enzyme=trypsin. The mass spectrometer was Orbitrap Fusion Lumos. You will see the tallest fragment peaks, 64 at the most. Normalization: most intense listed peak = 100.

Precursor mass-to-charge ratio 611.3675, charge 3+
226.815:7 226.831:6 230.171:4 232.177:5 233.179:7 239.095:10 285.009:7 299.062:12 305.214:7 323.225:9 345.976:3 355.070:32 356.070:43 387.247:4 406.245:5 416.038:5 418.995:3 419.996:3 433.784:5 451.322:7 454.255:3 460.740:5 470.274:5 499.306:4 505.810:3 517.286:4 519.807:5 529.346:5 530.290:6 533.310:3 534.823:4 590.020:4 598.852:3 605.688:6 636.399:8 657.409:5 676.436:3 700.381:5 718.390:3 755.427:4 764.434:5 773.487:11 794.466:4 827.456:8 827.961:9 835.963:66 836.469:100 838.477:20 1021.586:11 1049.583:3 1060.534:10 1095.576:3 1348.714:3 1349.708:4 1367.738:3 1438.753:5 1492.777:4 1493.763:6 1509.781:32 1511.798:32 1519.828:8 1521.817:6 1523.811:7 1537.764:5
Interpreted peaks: {"y1": 451.322, "y3": 636.399, "y7": 1095.576, "b2(2+)": 433.784, "b3(2+)": 499.306, "b4(2+)": 534.823, "b5(2+)": 598.852, "p-NH3(3+)": 605.688, "intact tag": 305.214}
Candidate: (+304.21)-K(+304.21)EMAQGQK(+304.21)
Estimated probability: 90%
Close rivals: none
Mods: a TMTpro tag on the N-terminus, a TMTpro tag on K1 and a TMTpro tag on K8
Molecular formula: C61[13C]21H141N15[15N]6O22S
Matched intensity: 7%
Precursor neutral mass: 1831.081 Da